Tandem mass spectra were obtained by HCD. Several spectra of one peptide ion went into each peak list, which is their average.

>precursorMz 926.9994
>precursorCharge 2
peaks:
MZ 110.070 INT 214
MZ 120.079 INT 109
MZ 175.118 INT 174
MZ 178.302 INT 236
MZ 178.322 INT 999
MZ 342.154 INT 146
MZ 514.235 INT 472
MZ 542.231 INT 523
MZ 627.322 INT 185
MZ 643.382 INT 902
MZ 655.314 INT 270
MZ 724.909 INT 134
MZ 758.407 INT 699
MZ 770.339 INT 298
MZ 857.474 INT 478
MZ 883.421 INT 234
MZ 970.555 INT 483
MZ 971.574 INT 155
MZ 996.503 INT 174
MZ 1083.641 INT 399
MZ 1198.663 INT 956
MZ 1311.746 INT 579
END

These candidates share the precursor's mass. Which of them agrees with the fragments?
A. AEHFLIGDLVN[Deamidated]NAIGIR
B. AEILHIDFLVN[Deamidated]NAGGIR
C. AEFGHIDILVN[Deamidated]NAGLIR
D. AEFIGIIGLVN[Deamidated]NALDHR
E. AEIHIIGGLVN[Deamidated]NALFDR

Answer: C
The b and y ions that match come to 7 for A, 1 for B, 14 for C, 1 for D and 1 for E.

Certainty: 95%
Peak assignments: 175.118 [y1], 643.382 [y6], 758.407 [y7], 857.474 [y8], 970.555 [y9], 1083.641 [y10], 1198.663 [y11], 1311.746 [y12], 724.909 [y13++], 542.231 [b5], 655.314 [b6], 770.339 [b7], 883.421 [b8], 996.503 [b9], 514.235 [a5], 627.322 [a6], 342.154 [FGH internal], 110.070 [Imm-H], 120.079 [Imm-F], 971.574 [y9 iso1]